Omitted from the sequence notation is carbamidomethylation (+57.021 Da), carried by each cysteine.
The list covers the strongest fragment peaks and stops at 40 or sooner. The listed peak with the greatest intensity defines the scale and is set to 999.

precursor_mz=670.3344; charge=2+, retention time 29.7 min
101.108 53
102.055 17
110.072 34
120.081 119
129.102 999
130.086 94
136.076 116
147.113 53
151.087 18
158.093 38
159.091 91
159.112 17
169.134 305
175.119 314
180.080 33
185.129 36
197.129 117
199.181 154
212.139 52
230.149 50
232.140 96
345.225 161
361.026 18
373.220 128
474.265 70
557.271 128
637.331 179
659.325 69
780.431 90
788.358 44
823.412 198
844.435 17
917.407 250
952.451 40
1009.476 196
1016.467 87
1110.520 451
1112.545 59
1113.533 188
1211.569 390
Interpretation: KTTGEWYEIGR
Confidence in the match: 99%
Competing matches: none in contention
PTMs: none
Formula: C60H90N16O19
Calculated monoisotopic mass: 1338.6568 Da
Error: -1.9 ppm
Backbone bonds with an ion: 10 of 10
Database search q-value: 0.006
Neutral mass: 1338.654 Da
Cleavage: one end was not made by the enzyme
Annotation:
101.108 53 a1
102.055 17 immonium E
110.072 34 ?
120.081 119 ?
129.102 999 ?
130.086 94 ?
136.076 116 immonium Y
147.113 53 ?
151.087 18 ?
158.093 38 y1-NH3
159.091 91 immonium W
159.112 17 ?
169.134 305 ?
175.119 314 y1
180.080 33 ?
185.129 36 ?
197.129 117 ?
199.181 154 ?
212.139 52 b2-H2O
230.149 50 b2
232.140 96 y2
345.225 161 y3
361.026 18 ?
373.220 128 ?
474.265 70 y4
557.271 128 ?
637.331 179 y5
659.325 69 ?
780.431 90 ?
788.358 44 ?
823.412 198 y6
844.435 17 ?
917.407 250 ?
952.451 40 y7
1009.476 196 y8
1016.467 87 ?
1110.520 451 y9
1112.545 59 ?
1113.533 188 ?
1211.569 390 y10

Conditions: Enzyme used for proteolysis: trypsin. The data come from Q Exactive.